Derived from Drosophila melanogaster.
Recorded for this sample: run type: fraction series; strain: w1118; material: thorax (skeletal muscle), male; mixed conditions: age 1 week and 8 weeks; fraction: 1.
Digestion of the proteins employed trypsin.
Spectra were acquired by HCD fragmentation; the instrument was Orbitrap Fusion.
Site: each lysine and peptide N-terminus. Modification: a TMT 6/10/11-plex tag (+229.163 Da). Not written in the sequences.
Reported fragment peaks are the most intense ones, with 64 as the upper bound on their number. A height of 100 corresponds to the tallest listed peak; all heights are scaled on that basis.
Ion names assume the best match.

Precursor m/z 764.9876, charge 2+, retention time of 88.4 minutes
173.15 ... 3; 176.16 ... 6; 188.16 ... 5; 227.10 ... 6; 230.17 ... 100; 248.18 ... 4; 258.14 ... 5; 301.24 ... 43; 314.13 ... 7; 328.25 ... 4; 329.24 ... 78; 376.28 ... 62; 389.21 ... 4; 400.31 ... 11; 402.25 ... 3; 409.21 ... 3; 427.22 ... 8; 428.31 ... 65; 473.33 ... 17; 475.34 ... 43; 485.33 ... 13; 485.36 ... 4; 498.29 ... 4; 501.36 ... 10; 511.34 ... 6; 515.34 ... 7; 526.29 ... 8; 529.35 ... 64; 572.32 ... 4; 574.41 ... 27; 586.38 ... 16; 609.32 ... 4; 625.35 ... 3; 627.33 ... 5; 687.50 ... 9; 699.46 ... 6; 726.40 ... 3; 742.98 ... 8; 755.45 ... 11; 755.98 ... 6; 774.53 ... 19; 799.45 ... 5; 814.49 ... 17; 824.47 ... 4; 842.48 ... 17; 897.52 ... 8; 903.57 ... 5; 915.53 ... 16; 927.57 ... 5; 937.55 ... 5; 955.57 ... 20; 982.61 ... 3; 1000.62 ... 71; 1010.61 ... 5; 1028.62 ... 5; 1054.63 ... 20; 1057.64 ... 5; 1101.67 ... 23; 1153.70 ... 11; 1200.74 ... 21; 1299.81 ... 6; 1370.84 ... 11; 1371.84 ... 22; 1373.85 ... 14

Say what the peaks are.
230.17 = cleaved tag, 329.24 = b1, 1000.62 = y7, 428.31 = b2, 529.35 = b3, 376.28 = y1, 301.24 = a1, 475.34 = y2, 574.41 = y3, 1101.67 = y8, 1200.74 = y9, 1054.63 = b8, 955.57 = b7, 774.53 = y5, 814.49 = a6, 842.48 = b6, 755.45 = b5, 400.31 = a2, 1153.70 = b9, 501.36 = a3, 687.50 = y4, 526.29 = int. PESLV, 427.22 = int. VTPE, 314.13 = int. PES, 755.98 = precursor-H2O++, 511.34 = b3-H2O, 227.10 = int. PE, 937.55 = b7-H2O, 903.57 = y6, 927.57 = a7, 824.47 = b6-H2O, 982.61 = y7-H2O, 625.35 = int. PESLVV

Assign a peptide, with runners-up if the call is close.
VVTPESLVVK
Posterior probability: 0.99
Runners-up: -

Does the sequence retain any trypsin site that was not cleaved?
No site was missed.

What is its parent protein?
RE24176p (Dmel\CG2201, Q8IMF4), residues 67 to 76.

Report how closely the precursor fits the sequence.
Taking 764.9894 as the calculated m/z, the error equals -2.3 ppm.

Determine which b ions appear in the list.
b1, b2, b3, b5, b6, b7, b8 and b9.